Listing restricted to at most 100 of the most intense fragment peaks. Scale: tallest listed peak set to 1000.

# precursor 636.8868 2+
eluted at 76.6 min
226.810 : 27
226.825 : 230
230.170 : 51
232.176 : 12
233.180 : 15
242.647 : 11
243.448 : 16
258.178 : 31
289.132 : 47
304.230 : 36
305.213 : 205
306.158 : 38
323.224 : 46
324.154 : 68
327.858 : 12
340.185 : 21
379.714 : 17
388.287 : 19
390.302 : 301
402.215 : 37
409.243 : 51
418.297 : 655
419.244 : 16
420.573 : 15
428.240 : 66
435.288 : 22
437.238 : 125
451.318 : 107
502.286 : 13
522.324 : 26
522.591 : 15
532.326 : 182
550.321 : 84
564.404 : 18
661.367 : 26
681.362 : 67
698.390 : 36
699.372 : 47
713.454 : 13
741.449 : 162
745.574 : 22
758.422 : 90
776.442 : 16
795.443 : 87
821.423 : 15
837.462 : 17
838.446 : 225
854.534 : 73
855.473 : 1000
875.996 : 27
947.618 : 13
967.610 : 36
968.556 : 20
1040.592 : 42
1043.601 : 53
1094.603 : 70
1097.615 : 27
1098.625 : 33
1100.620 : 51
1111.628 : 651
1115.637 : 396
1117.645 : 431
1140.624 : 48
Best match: (tmtpro)-IPPEILMR, very strong, 99%
Modifications: a TMTpro tag on the N-terminus
Elemental formula: C52[13C]7H102N12[15N]2O14S
Calculated mass: 1271.7596 Da
Bond coverage: 6 of 7
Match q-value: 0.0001
Protein: Lon protease (lon, Q6MH16)
Measured neutral mass: 1271.759 Da
Stretches of unproven order: M7-R8
Marked peaks: {"y(7)": 855.473, "b(1)": 418.297, "a(1)": 390.302, "y(7)-17": 838.446, "cleaved tag": 305.213, "y(4)": 532.326, "b(4)": 741.449, "internal PPEI": 437.238, "y(6)": 758.422, "internal PPEIL": 550.321, "b(5)": 854.534, "internal PPE": 324.154, "internal PPEILM": 681.362, "y(7)(2+)": 428.240, "y(2)-17": 289.132, "y(2)": 306.158, "y(3)-17": 402.215, "b(6)": 967.610, "y(5)": 661.367, "internal PEI": 340.185, "y(7)-18": 837.462, "y(6)(2+)": 379.714, "y(3)": 419.244, "a(4)": 713.454}

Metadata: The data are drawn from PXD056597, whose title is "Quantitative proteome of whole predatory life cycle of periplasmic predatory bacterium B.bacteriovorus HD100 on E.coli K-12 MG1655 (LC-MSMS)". The sample originates from Bdellovibrio bacteriovorus HD100. Recorded for this sample: strain: HD100 and K-12 MG1655; material: cell pellet; genotype: wild type; medium: Ca/HEPES buffer. The sample was digested using trypsin. Data were collected on Orbitrap Fusion Lumos.